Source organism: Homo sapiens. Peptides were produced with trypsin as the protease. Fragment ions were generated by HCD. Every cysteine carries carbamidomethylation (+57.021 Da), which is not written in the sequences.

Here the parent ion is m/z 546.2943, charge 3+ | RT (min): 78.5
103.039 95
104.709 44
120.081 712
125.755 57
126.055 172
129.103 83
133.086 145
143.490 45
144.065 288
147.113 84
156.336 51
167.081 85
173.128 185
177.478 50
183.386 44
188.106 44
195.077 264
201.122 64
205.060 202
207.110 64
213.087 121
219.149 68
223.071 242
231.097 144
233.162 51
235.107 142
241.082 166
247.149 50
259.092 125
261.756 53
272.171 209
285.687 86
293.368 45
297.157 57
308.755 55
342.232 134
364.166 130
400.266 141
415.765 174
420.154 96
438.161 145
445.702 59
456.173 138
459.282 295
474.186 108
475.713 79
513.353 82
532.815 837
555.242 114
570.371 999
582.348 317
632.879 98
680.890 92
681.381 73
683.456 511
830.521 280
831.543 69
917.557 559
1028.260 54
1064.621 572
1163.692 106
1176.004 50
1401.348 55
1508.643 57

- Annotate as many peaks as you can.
  y2: 272.171
y3: 400.266
y4: 513.353
y5: 570.371
y5^2+: 285.687
y6: 683.456
y6^2+: 342.232
y7: 830.521
y7^2+: 415.765
y8: 917.557
y8^2+: 459.282
y9: 1064.621
y9^2+: 532.815
y10: 1163.692
y10^2+: 582.348
y11^2+: 632.879
b2: 259.092
b4: 474.186
y12-18^2+: 680.890
y12-17^2+: 681.381
b2-18: 241.082
b4-18: 456.173
b5-18: 555.242
a1: 144.065
a2: 231.097
TV-28 internal: 173.128
TV internal: 201.122
FS internal: 235.107
imm. F: 120.081

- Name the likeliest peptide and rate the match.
  (+42.01)-ESNTVFSFLGLKPR, 99%

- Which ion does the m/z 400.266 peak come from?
  That peak, m/z 400.266, is y3: the last 3 residues (KPR), charge 1+.

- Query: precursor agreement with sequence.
  Error -0.6 ppm vs. calculated m/z 546.2946.